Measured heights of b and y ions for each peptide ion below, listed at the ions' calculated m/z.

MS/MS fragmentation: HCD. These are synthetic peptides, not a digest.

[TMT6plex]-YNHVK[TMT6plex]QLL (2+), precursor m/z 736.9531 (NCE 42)
[1080.673 6] y7
[966.630 9] y6
[829.571 21] y5
[743.404 43] b4
[730.502 54] y4
[671.406 8] b7++
[644.335 100] b3
[614.864 37] b6++
[550.834 43] b5++
[507.276 68] b2
[393.234 47] b1
[373.245 2] y3
[132.102 2] y1

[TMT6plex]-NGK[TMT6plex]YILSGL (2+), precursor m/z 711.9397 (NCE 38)
[1147.724 3] b6
[1079.666 8] y8
[1034.640 6] b5
[1022.645 2] y7
[921.556 8] b4
[758.492 5] b3
[646.392 23] b8++
[617.882 47] b7++
[574.366 84] b6++
[517.824 100] b5++
[461.282 60] b4++
[401.235 3] b2
[389.239 2] y4
[344.213 12] b1
[276.155 5] y3
[189.123 5] y2
[132.102 4] y1

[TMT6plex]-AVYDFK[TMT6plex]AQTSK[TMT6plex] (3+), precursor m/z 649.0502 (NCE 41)
[1182.692 2] b6
[825.434 14] b5
[822.972 18] y10++
[785.438 2] b10++
[773.438 24] y9++
[763.451 48] y5
[741.922 7] b9++
[692.414 34] y4
[691.906 20] y8++
[691.398 21] b8++
[678.366 100] b4
[634.392 83] y7++
[627.368 13] b7++
[591.850 27] b6++
[564.355 42] y3
[563.339 21] b3
[560.858 9] y6++
[463.308 30] y2
[400.276 57] b2
[376.276 30] y1
[301.207 84] b1

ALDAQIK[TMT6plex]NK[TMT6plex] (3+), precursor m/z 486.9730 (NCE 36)
[960.661 3] y4
[847.577 4] y3
[694.437 4] y8++
[637.895 100] y7++
[580.382 60] y6++
[544.863 37] y5++
[490.319 27] y2
[480.834 58] y4++
[424.292 66] y3++
[376.276 49] y1
[371.193 5] b4
[300.155 32] b3
[185.128 25] b2

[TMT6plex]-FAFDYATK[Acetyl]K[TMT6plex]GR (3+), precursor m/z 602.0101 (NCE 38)
[1356.747 2] y9
[1209.679 3] y8
[1094.652 3] y7
[1045.519 3] b7
[944.472 4] b6
[931.589 4] y6
[873.434 10] b5
[860.552 4] y5
[815.456 12] b10++
[786.945 4] b9++
[759.504 3] y4
[714.396 16] y10++
[710.371 66] b4
[678.877 8] y9++
[605.343 5] y8++
[595.344 10] b3
[589.398 2] y3
[547.830 100] y7++
[466.298 4] y6++
[448.276 15] b2
[430.779 5] y5++
[380.256 3] y4++
[377.239 17] b1
[295.203 2] y3++
[232.140 6] y2
[175.119 10] y1